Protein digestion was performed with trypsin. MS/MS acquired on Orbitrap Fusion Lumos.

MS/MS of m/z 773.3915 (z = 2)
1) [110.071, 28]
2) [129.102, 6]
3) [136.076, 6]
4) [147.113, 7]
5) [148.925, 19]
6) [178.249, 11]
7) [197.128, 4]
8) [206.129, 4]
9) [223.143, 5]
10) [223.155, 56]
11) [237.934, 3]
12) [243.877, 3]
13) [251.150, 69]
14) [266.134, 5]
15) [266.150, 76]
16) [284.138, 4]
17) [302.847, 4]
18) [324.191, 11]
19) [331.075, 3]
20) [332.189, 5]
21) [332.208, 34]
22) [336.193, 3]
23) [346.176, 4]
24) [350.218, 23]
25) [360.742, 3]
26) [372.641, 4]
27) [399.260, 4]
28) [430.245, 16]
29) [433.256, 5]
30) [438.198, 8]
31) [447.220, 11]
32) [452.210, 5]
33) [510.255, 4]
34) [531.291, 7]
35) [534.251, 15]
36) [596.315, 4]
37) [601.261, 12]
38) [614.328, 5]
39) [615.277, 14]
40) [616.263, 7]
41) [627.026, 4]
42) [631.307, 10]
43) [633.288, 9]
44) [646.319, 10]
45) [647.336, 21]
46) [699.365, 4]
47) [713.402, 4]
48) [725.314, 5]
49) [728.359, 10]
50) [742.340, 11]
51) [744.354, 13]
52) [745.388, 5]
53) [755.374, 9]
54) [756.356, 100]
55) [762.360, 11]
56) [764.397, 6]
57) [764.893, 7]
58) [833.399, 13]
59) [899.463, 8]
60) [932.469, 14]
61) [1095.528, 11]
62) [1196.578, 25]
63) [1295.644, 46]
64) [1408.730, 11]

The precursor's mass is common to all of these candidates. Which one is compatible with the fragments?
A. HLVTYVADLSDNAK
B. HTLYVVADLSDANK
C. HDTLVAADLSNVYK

Best fit: A
Totals of matched b and y ions: 17 for A, 12 for B and 2 for C.

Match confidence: 90%
Identified fragments: 147.113 y1 +K; 332.189 y3 +NA; 447.220 y4 +D; 534.251 y5 +S; 647.336 y6 +L; 762.360 y7 +D; 833.399 y8 +A; 932.469 y9 +V; 1095.528 y10 +Y; 1196.578 y11 +T; 1295.644 y12 +V; 1408.730 y13 +L; 251.150 b2 +HL; 350.218 b3 +V; 614.328 b5 +TY; 713.402 b6 +V; 899.463 b8 +AD; 129.102 y1-H2O; 744.354 y7-H2O; 332.208 b3-H2O; 433.256 b4-H2O; 596.315 b5-H2O; 223.155 a2; 764.397 parent-H2O²⁺; 110.071 immonium H; 136.076 immonium Y; 764.893 parent-H2O²⁺+i